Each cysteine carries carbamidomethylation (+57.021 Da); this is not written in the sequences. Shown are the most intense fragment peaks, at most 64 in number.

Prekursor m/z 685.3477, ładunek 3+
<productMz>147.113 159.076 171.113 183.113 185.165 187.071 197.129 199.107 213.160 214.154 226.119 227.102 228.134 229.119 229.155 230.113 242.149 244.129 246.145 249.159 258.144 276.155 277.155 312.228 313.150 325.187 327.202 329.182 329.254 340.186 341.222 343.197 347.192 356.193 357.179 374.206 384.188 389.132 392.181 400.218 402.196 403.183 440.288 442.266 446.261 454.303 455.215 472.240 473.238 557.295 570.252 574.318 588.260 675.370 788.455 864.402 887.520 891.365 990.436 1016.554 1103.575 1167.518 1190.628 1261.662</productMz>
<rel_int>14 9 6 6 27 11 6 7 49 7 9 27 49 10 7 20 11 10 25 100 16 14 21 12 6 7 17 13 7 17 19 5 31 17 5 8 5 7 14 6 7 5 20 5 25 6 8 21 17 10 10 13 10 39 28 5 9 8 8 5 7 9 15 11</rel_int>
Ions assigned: 147.113 = y1 +K, 276.155 = y2 +E, 347.192 = y3 +A, 446.261 = y4 +V, 574.318 = y5 +Q, 675.370 = y6 +T, 788.455 = y7 +L, 887.520 = y8 +V, 1016.554 = y9 +E, 1190.628 = y11 +SS, 1261.662 = y12 +A, 277.155 = b2 +YL, 392.181 = b3 +D, 864.402 = b8, 1167.518 = b11 +SSE, 258.144 = y2-H2O, 329.182 = y3-H2O, 557.295 = y5-NH3, 249.159 = a2, 159.076 = internal AS, 171.113 = internal VA, 185.165 = internal VL-CO, 187.071 = internal DA, 213.160 = internal VL, 228.134 = internal QV, 229.119 = internal LD, 230.113 = internal TQ, 244.129 = internal DK, 325.187 = internal LTQ-H2O, 343.197 = internal LTQ, 374.206 = internal KASS, 389.132 = internal DASD, 400.218 = internal TQVA, 402.196 = internal ASDK, 403.183 = internal SSEV, 442.266 = internal VLTQ
Peptide matches:
* YLDASDKASSEVLTQVAEK - 99%
Modified residues: none | Error: -0.1 ppm | Protein: Protein disulfide-isomerase (MMYC01_208773, A0A175VSH5) | Neutral mass: 2053.021 Da | Peptide ends: one end was not made by the enzyme | Order not fixed by the main ion series: Y1-L2, A4-K7

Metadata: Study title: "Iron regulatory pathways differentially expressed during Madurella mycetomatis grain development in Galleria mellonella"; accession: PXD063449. Sample species: Madurella mycetomatis. Sample details: strain: MM55; material: mycelia; treatment: iron limitation; time: 7 days; medium: iron-deplete yeast nitrogen base with glucose and glutamine, pH 6.5; extract: SDS lysate, FASP tryptic digest. Digestion of the proteins employed trypsin. The fragmentation method was HCD, and the measurements were made on Q Exactive.